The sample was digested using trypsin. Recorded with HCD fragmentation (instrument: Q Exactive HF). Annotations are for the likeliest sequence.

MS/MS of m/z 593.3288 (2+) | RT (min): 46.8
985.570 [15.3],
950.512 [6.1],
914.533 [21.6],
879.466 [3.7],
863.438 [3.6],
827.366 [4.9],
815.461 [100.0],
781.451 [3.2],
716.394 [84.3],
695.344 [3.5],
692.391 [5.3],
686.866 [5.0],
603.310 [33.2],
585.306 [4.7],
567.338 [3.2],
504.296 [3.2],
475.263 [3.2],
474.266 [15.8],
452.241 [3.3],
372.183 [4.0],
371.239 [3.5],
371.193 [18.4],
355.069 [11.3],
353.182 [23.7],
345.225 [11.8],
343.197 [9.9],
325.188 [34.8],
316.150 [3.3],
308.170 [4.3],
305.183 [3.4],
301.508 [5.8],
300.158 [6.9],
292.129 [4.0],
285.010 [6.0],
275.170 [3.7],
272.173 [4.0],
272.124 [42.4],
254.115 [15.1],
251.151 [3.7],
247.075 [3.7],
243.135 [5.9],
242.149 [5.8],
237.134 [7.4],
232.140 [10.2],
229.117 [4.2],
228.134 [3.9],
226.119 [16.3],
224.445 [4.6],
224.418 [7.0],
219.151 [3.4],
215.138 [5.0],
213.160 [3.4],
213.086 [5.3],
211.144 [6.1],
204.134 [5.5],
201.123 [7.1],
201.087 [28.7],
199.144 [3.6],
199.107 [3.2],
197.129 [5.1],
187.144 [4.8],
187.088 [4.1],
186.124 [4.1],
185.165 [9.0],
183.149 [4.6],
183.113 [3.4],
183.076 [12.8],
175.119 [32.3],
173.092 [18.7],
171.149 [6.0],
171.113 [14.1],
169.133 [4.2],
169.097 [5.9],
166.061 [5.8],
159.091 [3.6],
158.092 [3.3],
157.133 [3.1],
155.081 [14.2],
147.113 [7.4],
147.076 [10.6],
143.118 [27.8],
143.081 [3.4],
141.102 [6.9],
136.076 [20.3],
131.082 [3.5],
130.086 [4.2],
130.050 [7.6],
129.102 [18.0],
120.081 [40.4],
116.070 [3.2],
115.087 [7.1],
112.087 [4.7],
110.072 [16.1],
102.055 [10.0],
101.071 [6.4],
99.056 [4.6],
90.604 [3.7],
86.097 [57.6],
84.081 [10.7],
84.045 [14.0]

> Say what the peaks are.
175.119 y(1) | 232.140 y(2) | 345.225 y(3) | 474.266 y(4) | 603.310 y(5) | 716.394 y(6) | 815.461 y(7) | 914.533 y(8) | 985.570 y(9) | 201.087 b(2) | 272.124 b(3) | 371.193 b(4) | 158.092 y(1)-NH3 | 183.076 b(2)-H2O | 254.115 b(3)-H2O | 353.182 b(4)-H2O | 102.055 a(1) | 173.092 a(2) | 343.197 a(4) | 115.087 internal AA-CO | 143.081 internal AA | 143.118 internal AV-CO | 171.113 internal AV | 171.149 internal VV-CO | 185.165 internal VL-CO | 199.144 internal VV | 213.160 internal VL | 215.138 internal LE-CO | 242.149 internal AAV | 243.135 internal LE | 300.158 internal ELG | 84.045 imm E-H2O | 86.097 imm L/I | 112.087 imm R-NH3

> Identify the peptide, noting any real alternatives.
{"EAAVVLEELGR": "99%"}

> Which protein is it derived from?
Acyl-CoA/acyl-ACP dehydrogenase (OGH68_34465, A0ABY6IJV1), residues 72 to 82.

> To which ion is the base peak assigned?
The ion at m/z 815.461 is y(7), corresponding to the last 7 residues (VLEELGR), charge 1+.